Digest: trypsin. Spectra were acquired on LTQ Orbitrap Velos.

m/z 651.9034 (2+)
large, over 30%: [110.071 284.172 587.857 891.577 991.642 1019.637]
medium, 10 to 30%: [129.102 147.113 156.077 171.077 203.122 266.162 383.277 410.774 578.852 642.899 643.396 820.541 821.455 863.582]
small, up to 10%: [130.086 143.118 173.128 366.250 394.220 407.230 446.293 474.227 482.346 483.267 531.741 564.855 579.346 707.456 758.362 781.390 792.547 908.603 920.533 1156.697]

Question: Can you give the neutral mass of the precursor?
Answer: Taking the proton mass 1.00728 off the m/z and then multiplying by 2 gives 1301.792 Da.

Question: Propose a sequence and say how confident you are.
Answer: LLRVPAGLAQHK (99%)

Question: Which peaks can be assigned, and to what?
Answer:
147.113 y1
284.172 y2
483.267 y4
920.533 y9
383.277 b3
482.346 b4
707.456 b7
820.541 b8
410.774 b8(2+)
891.577 b9
446.293 b9(2+)
1019.637 b10
1156.697 b11
578.852 b11(2+)
129.102 y1-18
130.086 y1-17
266.162 y2-18
394.220 y3-18
366.250 b3-17
792.547 a8
863.582 a9
991.642 a10
642.899 p-18(2+)
643.396 p-17(2+)
110.071 imm. H